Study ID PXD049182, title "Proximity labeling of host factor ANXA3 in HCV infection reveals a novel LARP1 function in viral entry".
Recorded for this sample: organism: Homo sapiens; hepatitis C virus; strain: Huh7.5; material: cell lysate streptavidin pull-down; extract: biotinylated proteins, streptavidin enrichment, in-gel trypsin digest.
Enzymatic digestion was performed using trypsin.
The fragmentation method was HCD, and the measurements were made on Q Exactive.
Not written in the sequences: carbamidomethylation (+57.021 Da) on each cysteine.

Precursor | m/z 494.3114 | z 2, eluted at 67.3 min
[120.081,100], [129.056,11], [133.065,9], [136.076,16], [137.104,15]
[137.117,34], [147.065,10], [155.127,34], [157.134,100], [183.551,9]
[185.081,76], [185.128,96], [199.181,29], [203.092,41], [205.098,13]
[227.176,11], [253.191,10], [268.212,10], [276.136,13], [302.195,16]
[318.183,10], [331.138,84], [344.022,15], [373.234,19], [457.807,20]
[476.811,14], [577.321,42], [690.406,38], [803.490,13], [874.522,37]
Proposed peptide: IAILGFAFK[Label:13C(6)15N(2)] (very high, 99%)
Mods: a heavy SILAC label on K9
Formula: C44[13C]6H78N8[15N]2O10
Theoretical neutral mass: 986.6044 Da
Cleavages seen: 7 of 8
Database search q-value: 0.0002
Protein: UDP-glucose 6-dehydrogenase (UGDH, O60701)
Position in protein: 331-339
Neutral mass: 986.608 Da
Order not shown by the fragments: G5-F6
Peak identities:
[120.081,100] <F immonium>, [129.056,11] <?>, [133.065,9] <?>, [136.076,16] <?>, [137.104,15] <?>
[137.117,34] <y_1-H2O>, [147.065,10] <?>, [155.127,34] <y_1>, [157.134,100] <a_2>, [183.551,9] <?>
[185.081,76] <?>, [185.128,96] <b_2>, [199.181,29] <int. IL-CO>, [203.092,41] <?>, [205.098,13] <int. GF>
[227.176,11] <int. IL>, [253.191,10] <?>, [268.212,10] <?>, [276.136,13] <int. GFA>, [302.195,16] <y_2>
[318.183,10] <int. LGF>, [331.138,84] <?>, [344.022,15] <?>, [373.234,19] <y_3>, [457.807,20] <?>
[476.811,14] <?>, [577.321,42] <y_5>, [690.406,38] <y_6>, [803.490,13] <y_7>, [874.522,37] <y_8>